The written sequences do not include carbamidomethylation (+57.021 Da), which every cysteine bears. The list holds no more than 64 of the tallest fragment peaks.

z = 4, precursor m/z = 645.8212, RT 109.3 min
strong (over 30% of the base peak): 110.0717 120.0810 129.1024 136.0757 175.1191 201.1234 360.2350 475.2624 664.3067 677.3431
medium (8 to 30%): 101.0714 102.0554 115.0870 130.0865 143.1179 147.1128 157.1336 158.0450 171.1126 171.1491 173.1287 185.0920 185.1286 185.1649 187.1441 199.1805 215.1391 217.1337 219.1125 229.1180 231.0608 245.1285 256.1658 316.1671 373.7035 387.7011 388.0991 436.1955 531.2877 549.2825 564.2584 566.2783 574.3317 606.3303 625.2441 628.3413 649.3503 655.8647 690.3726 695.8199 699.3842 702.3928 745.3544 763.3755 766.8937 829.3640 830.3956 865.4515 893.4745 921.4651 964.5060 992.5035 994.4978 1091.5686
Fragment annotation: imm. Q (101.0714), imm. E (102.0554), imm. H (110.0717), imm. F (120.0810), imm. Y (136.0757), int. AV-CO (143.1179), int. AV (171.1126), y(1) (175.1191), int. PF-CO (217.1337), int. FA (219.1125), int. PF (245.1285), int. VVG (256.1658), int. PFA (316.1671), y(3) (360.2350), b(6)++ (387.7011), y(4) (475.2624), b(4) (564.2584), y(9)++ (566.2783), y(5) (574.3317), a(5) (649.3503), b(5) (677.3431), y(12)++ (695.8199), y(6) (702.3928), y(13)++ (745.3544), y(7) (865.4515), a(7) (893.4745), b(7) (921.4651), a(8) (964.5060), b(8) (992.5035), y(8) (994.4978), b(9) (1091.5686)
Peptide call: FREMIPFAVVGSDHEYQVN(deam)GKR
Conf.: 99%
Molecular formula: C115H174N32O34S | Mass error: -1.3 ppm | Matched intensity: 56% | Protein: Septin-9 (SEPTIN9, Q9UHD8) | Position in protein: 491-512 | Measured neutral mass: 2579.256 Da | Order not fixed by the main ion series: F1-M4, G11-D13, G20-K21

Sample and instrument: Material from Homo sapiens was analysed. Recorded for this sample: material: peripheral blood mononuclear cells; treatment: untreated control; extract: cytoplasmic proteins; method: LC-MS/MS, Q Exactive. Enzyme used for proteolysis: trypsin. Frag. method: HCD.